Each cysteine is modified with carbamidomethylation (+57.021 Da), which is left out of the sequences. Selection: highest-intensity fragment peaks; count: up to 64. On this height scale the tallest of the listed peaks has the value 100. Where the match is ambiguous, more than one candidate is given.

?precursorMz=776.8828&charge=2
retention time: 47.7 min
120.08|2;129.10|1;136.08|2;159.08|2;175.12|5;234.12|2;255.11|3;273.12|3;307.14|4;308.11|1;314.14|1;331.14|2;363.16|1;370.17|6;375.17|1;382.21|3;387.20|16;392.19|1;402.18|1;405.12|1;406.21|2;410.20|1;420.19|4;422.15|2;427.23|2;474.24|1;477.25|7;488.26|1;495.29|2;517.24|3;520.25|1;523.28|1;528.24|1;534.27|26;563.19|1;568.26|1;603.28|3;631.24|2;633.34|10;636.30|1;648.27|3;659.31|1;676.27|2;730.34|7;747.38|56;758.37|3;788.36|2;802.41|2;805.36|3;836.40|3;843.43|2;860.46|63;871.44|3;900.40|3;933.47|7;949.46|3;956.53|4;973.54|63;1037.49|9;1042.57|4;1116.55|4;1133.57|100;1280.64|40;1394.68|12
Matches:
#1 GTNFCLINVFPDR (prob. 99%)
Modifications: only the fixed ones; Calculated monoisotopic mass: 1551.7504 Da; Precursor mass error: +0.4 ppm; Bond coverage: 10 of 12; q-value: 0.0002; Source protein: Probable N-acetyl-gamma-glutamyl-phosphate reductase, chloroplastic (PPAR00522_LOCUS6612, A0A7S0URU5)
What each peak is:
ion	m/z
y(1)	175.12
y(3)	387.20
y(4)	534.27
y(5)	633.34
y(6)	747.38
y(7)	860.46
y(8)	973.54
y(9)	1133.57
y(10)	1280.64
y(11)	1394.68
b(3)	273.12
b(4)	420.19
y(3)-17	370.17
y(4)-17	517.24
y(6)-17	730.34
y(7)-17	843.43
y(8)-17	956.53
y(9)-17	1116.55
b(3)-18	255.11
b(4)-18	402.18
b(5)-17	563.19
b(6)-17	676.27
a(4)	392.19
FC internal	308.11
TNF internal	363.16
NFC internal	422.15
immonium F	120.08

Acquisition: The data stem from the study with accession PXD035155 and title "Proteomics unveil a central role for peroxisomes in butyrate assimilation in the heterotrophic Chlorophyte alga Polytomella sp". Organism: Polytomella sp. SAG 198.80. The sample: strain: SAG 198.80; material: cells; medium: HBP medium with butyrate (1 gC/L); time: exponential growth phase. The digest was prepared with trypsin. Measurements were performed with Q Exactive HF as the instrument.